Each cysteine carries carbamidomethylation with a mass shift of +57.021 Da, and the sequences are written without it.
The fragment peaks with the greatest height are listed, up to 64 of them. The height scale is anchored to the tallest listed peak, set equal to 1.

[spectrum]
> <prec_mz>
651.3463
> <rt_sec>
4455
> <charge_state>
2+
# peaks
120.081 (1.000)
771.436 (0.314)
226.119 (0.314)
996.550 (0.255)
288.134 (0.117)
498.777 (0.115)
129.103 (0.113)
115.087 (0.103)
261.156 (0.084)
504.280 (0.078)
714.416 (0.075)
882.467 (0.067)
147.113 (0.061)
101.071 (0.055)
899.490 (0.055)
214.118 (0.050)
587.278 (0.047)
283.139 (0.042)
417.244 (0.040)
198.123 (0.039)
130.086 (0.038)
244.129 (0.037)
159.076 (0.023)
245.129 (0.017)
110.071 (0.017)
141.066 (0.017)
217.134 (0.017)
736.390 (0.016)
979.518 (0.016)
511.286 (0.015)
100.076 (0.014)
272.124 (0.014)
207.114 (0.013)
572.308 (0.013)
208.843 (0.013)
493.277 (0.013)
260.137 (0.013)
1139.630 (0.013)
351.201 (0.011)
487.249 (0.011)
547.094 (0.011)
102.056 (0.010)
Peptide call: ASFPQGPISGVNK, 99%
Elemental formula: C58H92N16O18 | Theoretical neutral mass: 1300.6776 Da | Error: +0.4 ppm | Backbone bonds with an ion: 9 of 12 | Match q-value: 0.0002 | Protein: Acyl-protein thioesterase 1 (LYPLA1, A0A674HNX0) | Organism: Taeniopygia guttata | Order not fixed by the main ion series: A1-S2, P7-I8, G10-V11
Peak identities: Imm-Q (101.07) | Imm-F (120.08) | y1-H2O (129.10) | y1-NH3 (130.09) | b2-H2O (141.07) | y1 (147.11) | b2 (159.08) | internal-PQ-CO (198.12) | internal-VN (214.12) | internal-FP-CO (217.13) | internal-PQ (226.12) | y2-NH3 (244.13) | internal-FP (245.13) | y2 (261.16) | internal-PQG (283.14) | b3-H2O (288.13) | y4 (417.24) | y5-NH3 (487.25) | internal-PQGPI (493.28) | y10^2 (498.78) | y5 (504.28) | y11^2 (572.31) | y7 (714.42) | y8 (771.44) | y9-NH3 (882.47) | y9 (899.49) | y10-NH3 (979.52) | y10 (996.55)

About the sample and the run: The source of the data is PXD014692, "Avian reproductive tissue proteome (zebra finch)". The sample was sourced from Taeniopygia guttata. Experimental condition: run type: fraction series; extract: RIPA buffer protein extract, SDS-PAGE in-gel tryptic digest. Enzyme: trypsin. Setup: Q Exactive, HCD.